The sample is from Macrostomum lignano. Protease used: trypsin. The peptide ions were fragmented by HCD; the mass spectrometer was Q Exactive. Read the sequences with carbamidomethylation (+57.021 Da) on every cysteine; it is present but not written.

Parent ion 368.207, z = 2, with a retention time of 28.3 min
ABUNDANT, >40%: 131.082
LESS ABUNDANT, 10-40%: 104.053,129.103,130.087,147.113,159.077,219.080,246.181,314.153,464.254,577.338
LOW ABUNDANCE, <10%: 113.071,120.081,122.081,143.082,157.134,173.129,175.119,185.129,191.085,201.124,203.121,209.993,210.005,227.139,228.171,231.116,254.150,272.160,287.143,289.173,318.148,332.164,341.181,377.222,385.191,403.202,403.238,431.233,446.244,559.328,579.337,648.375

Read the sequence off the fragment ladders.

For precursor m/z 368.207 and charge 2+: neutral mass 734.399 Da.

Starting from water plus a proton (19.018), the y series reads from the C-terminus:
y1 147.113: +128.095 = K
y2 246.181: +99.068 = V
y3 377.222: +131.041 = M
y4 464.254: +87.032 = S
y5 577.338: +113.084 = L/I
y6 648.375: +71.037 = A
The whole peptide (MH+) lies 87.03 above the last y ion, matching S

Start at 1.007 (a proton) and follow the b series from the N-terminus:
b2 159.077: +158.070 = possibly A + S, or G + T (order not shown)
b3 272.160: +113.083 = L/I

Peptide matched to the spectrum: SALSMVK, computed mass 734.400 Da. Caveat: nothing in these steps tells L from I.

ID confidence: confident, 99%
Fragment matches:
147.113: y1+
246.181: y2+
377.222: y3+
464.254: y4+
577.338: y5+
289.173: y5++
648.375: y6+
159.077: b2+
272.160: b3+
129.103: y1-H2O+
130.087: y1-NH3+
228.171: y2-H2O+
446.244: y4-H2O+
559.328: y5-H2O+
254.150: b3-H2O+
341.181: b4-H2O+
131.082: a2+
157.134: internal AL-CO
173.129: internal LS-CO
185.129: internal AL
191.085: internal SM-CO
201.124: internal LS
203.121: internal MV-CO
219.080: internal SM
231.116: internal MV
314.153: internal LSM-H2O
318.148: internal SMV
332.164: internal LSM
403.202: internal ALSM
431.233: internal LSMV
104.053: immonium M